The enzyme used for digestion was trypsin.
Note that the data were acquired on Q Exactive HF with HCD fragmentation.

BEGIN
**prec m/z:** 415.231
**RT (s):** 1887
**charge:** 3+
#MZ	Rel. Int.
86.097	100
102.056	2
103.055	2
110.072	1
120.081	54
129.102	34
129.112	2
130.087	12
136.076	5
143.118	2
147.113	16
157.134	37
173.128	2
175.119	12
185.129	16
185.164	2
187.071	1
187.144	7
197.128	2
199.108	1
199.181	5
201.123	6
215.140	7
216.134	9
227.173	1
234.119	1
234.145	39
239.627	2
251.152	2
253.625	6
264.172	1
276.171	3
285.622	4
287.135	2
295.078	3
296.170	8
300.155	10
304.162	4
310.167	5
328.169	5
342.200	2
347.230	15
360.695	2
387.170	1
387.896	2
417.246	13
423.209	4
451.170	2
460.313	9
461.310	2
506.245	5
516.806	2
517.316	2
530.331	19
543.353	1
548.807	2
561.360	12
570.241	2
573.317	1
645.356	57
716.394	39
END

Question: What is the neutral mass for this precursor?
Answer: (m/z − 1.00728) × 3 = 1242.671 Da.

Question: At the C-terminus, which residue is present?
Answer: Residue: lysine (K).

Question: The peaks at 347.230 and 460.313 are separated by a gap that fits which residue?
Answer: For a gap of 113.083, the match is leucine or isoleucine (L/I), with residue mass 113.084.

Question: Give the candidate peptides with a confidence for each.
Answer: FKM(ox)M(ox)LTLISK (very strong)

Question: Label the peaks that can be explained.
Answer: 86.097: imm. L/I, 120.081: imm. F, 234.145: y2, 129.102: y1-H2O, 147.113: y1, 347.230: y3, 130.087: y1-NH3, 561.360: y5, 216.134: y2-H2O, 460.313: y4, 215.140: int(LT), 187.144: int(LT-CO), 201.123: int(IS), 199.181: int(LI-CO), 506.245: b4-CH4SO, 285.622: b4^2, 423.209: b3, 276.171: b2, 295.078: int(M(ox)M(ox)), 570.241: b4, 516.806: y9-CH4SO^2, 548.807: y9^2, 173.128: int(IS-CO), 197.128: int(LT-H2O), 543.353: y5-H2O, 227.173: int(LI)

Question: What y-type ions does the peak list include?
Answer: y1, y2, y3, y4, y5 and y9.